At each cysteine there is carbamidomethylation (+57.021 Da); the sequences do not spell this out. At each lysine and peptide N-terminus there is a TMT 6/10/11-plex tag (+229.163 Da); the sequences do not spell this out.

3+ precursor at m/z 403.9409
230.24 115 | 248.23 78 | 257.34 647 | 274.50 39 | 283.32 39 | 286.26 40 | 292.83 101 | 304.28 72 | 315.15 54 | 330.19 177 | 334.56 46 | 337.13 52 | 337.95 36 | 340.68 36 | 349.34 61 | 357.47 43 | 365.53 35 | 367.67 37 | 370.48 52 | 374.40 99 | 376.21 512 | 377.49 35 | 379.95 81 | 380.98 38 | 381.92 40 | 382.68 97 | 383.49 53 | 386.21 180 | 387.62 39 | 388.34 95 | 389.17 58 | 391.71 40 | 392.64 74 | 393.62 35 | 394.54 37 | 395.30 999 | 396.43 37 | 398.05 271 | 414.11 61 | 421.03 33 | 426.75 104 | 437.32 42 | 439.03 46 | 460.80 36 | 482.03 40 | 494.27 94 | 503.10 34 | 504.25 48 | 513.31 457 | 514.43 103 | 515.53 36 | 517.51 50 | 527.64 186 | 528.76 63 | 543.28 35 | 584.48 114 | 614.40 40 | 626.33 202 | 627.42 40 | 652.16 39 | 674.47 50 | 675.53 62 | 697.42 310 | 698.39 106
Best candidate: VALIAHK
Probability: 80%
Ion assignments:
m/z 257.34: y2^2 or b3^2
m/z 292.83: y3^2
m/z 376.21: y1
m/z 398.05: parent-H2O^3
m/z 513.31: y2 or b3
m/z 626.33: b4
m/z 627.42: b4+i
m/z 697.42: y4 or b5

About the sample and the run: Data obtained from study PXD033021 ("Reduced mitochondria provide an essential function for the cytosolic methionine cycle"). In terms of species, the sample is from Paratrimastix pyriformis. Protease used: trypsin. Precursors were fragmented using CID; instrument: Orbitrap Fusion. The fragment scans are low resolution (about ±0.5 m/z).